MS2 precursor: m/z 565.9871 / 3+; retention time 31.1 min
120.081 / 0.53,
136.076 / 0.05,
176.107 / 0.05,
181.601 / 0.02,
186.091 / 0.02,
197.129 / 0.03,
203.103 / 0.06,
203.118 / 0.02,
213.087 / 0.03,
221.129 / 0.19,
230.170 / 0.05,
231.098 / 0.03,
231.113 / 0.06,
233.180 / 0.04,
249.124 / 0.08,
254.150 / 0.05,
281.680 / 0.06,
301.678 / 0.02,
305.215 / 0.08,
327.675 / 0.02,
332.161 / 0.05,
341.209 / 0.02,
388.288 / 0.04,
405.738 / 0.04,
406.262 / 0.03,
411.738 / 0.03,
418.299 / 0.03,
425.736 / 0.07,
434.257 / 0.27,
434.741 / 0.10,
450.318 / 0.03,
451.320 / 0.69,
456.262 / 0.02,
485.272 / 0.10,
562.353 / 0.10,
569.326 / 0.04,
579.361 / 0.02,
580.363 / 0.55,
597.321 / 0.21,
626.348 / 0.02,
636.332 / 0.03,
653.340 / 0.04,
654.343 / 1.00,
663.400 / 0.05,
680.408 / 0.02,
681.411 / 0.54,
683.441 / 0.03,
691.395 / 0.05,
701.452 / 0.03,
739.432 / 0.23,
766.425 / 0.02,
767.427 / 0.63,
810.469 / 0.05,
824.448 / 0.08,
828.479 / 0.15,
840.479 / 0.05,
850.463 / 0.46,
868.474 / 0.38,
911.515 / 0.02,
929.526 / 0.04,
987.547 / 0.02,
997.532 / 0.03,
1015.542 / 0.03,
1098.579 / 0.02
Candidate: [TMTpro]-EYGLTFTEK[TMTpro]
ID confidence: 99%
Runners-up: -
Modified residues: a TMTpro tag on the N-terminus and a TMTpro tag on K9
Calculated mass: 1694.9376 Da
Precursor error: +1.1 ppm
Share of listed intensity explained: 87%
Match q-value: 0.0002
Precursor neutral mass: 1694.939 Da
Peptide ends: one end was not made by the enzyme
Labelled peaks: 120.081: imm(F), 136.076: imm(Y), 203.103: TE-CO internal, 213.087: TE-H2O internal, 221.129: TF-CO internal, 231.098: TE internal, 231.113: TF-H2O internal, 249.124: TF internal, 281.680: y(2)-H2O++, 305.215: whole tag, 341.209: y(3)++, 405.738: y(4)-H2O++, 406.262: a(1), 434.257: b(1), 451.320: y(1), 456.262: y(5)-H2O++, 562.353: y(2)-H2O, 569.326: a(2), 580.363: y(2), 597.321: b(2), 626.348: a(3), 636.332: b(3)-H2O, 654.343: b(3), 663.400: y(3)-H2O, 681.411: y(3), 739.432: a(4), 767.427: b(4), 810.469: y(4)-H2O, 828.479: y(4), 840.479: a(5), 850.463: b(5)-H2O, 868.474: b(5), 911.515: y(5)-H2O, 929.526: y(5), 987.547: a(6), 997.532: b(6)-H2O, 1015.542: b(6), 1098.579: b(7)-H2O

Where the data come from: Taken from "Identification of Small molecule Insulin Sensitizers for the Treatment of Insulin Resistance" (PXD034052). Origin (species): Mus musculus. Sample details: multiplex: pooled TMTpro-16plex channels of mixed experimental conditions. The enzyme used for digestion was trypsin. Tandem mass spectra were obtained on Orbitrap Eclipse by means of HCD fragmentation.